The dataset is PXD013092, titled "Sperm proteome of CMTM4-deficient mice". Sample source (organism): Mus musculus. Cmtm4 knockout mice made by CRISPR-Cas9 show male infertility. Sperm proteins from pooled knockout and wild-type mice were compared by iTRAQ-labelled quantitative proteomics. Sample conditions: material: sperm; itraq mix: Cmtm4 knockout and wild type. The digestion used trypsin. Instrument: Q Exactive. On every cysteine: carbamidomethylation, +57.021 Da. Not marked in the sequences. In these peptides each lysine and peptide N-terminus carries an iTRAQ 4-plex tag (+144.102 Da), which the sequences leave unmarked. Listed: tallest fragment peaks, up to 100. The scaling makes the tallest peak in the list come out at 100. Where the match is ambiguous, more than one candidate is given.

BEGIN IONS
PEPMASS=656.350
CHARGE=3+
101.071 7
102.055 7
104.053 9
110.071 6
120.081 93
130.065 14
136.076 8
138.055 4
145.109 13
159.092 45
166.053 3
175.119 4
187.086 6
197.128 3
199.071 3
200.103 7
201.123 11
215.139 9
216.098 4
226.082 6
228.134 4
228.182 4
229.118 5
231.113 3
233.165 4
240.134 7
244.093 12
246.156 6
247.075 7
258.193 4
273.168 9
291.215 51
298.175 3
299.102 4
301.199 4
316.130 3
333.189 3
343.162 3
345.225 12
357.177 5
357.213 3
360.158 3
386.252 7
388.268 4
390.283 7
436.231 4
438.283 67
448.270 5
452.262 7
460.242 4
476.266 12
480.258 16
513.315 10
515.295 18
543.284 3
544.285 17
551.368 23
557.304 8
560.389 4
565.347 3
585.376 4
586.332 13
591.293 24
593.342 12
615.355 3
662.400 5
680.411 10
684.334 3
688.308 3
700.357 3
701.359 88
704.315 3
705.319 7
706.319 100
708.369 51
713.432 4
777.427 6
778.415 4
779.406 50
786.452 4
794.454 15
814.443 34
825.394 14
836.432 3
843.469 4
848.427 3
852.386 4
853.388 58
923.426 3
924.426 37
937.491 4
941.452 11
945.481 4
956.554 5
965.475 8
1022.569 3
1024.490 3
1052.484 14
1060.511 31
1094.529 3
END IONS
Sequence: QLEADIMDINEIFK (confident)
Modifications: only the fixed ones | Monoisotopic mass: 1966.0325 Da | Matched intensity: 41% | Cleavages seen: 13 of 13 | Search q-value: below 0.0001 | Precursor neutral mass: 1966.028 Da
Ion assignments:
imm(F): 120.08
b5: 701.36
y2: 438.28
y1: 291.22
b6: 814.44
b8: 1060.51
y3: 551.37
b3: 515.30
y5: 794.45
b4: 586.33
intact tag: 145.11
y4: 680.41
imm(M): 104.05
b1: 273.17
imm(E): 102.06
imm(Q): 101.07
b2: 386.25
y5-NH3: 777.43
y4-H2O: 662.40
internal-INE: 357.18
b7: 945.48
a6: 786.45
b5-NH3: 684.33
internal-DIM: 360.16
internal-DIN: 343.16
y7: 1022.57